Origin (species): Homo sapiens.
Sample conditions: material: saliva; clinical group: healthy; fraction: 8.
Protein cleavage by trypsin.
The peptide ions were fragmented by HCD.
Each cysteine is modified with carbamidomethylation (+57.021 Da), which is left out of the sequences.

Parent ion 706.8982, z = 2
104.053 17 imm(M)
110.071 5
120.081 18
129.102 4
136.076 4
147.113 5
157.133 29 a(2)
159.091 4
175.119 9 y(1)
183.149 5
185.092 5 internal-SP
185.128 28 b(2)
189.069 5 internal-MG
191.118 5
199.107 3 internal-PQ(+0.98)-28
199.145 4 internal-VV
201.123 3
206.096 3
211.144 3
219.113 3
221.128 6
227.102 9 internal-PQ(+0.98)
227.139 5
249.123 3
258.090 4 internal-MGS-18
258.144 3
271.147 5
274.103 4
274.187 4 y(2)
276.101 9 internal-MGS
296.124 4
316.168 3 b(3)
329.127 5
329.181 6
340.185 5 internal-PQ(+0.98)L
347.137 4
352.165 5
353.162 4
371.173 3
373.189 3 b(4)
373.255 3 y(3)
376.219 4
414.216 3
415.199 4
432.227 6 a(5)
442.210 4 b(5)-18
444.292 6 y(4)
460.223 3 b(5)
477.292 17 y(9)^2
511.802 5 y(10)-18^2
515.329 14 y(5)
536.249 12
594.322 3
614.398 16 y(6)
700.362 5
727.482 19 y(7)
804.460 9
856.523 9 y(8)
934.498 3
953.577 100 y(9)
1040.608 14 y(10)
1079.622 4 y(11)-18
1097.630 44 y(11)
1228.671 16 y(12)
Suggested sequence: ALMGSPQ(+0.98)LVAAVVR
How sure: high
PTMs: deamidation on Q7
Monoisotopic mass: 1411.7857 Da
Precursor error: -2.7 ppm
Protein: Junction plakoglobin (JUP, P14923)
Location: 178-191
Measured neutral mass: 1411.782 Da